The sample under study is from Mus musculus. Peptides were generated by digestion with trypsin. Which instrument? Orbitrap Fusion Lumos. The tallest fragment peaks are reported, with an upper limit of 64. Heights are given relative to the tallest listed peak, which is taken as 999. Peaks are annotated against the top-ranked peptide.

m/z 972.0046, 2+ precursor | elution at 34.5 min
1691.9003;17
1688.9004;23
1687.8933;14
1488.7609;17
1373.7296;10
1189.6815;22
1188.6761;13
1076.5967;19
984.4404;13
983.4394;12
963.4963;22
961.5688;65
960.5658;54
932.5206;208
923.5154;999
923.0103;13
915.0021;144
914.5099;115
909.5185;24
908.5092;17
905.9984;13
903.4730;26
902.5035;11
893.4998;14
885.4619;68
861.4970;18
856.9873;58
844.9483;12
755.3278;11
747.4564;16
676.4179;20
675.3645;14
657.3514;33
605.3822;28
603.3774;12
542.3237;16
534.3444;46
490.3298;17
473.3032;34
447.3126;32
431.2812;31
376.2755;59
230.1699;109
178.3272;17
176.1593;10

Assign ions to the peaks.
  376.2755 y1
  447.3126 y2
  534.3444 y3
  605.3822 y4
  676.4179 y5
  747.4564 y6
  861.4970 y7
  960.5658 y8
  1188.6761 y10
  473.3032 b2
  755.3278 b4
  983.4394 b6
  542.3237 b3-H3PO4
  657.3514 b4-H3PO4
  885.4619 b6-H3PO4
  923.0103 precursor-H3PO4^2
  963.4963 precursor-NH3^2
  230.1699 whole tag
  961.5688 y8+i
  984.4404 b6+i

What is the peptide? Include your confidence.
[+229.1629]-SRS[+79.9663]DIDVNAAASAK[+229.1629] (90%); else [+229.1629]-S[+79.9663]RSDIDVNAAASAK[+229.1629] (5%)

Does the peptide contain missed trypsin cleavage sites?
1 skipped, after R2.